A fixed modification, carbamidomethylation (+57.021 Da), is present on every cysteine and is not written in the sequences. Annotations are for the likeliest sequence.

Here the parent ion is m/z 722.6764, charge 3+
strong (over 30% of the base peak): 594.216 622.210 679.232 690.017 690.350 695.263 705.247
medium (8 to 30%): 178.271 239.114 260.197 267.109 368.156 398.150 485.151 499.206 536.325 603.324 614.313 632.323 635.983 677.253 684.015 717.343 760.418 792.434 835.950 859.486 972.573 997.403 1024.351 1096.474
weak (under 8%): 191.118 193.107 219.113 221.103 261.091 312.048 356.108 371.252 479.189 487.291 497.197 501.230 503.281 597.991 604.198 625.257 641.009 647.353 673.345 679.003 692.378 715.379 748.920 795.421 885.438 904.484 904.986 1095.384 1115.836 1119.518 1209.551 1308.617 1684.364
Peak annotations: 260.197 y2; 503.281 y4; 632.323 y5; 760.418 y6; 859.486 y7; 972.573 y8; 536.325 y9++; 635.983 y16+++; 679.003 y17+++; 261.091 b2; 398.150 b3; 1095.384 b9; 614.313 y5-H2O; 692.378 y12-H3PO4++; 748.920 y13-H3PO4++; 792.434 y14-H3PO4++; 835.950 y15-H3PO4++; 904.484 y16-H3PO4++; 997.403 b9-H3PO4; 499.206 b9-H3PO4++; 1096.474 b10-H3PO4; 1209.551 b11-H3PO4; 1308.617 b12-H3PO4; 690.017 parent-H3PO4+++; 501.230 KENE internal; 690.350 parent-H3PO4+++ iso1; 904.986 y16-H3PO4++ iso1
ID: MEHSSLS[Phospho]QDVLVKENEIK, fairly high, 95%
PTMs: phosphorylation on S7 | Elemental formula: C88H149N24O35PS | Precursor mass error: -0.1 ppm | Explained intensity: 43% | Measured neutral mass: 2165.007 Da | Order not fixed by the main ion series: S4-D9, N15-E16, I17-K18

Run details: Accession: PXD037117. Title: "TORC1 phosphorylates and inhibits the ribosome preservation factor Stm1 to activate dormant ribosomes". Organisms in this study: Saccharomyces cerevisiae and Homo sapiens. The sample: extract: phosphopeptides (Fe(III)-IMAC enrichment). MS/MS acquired on Orbitrap Fusion Lumos.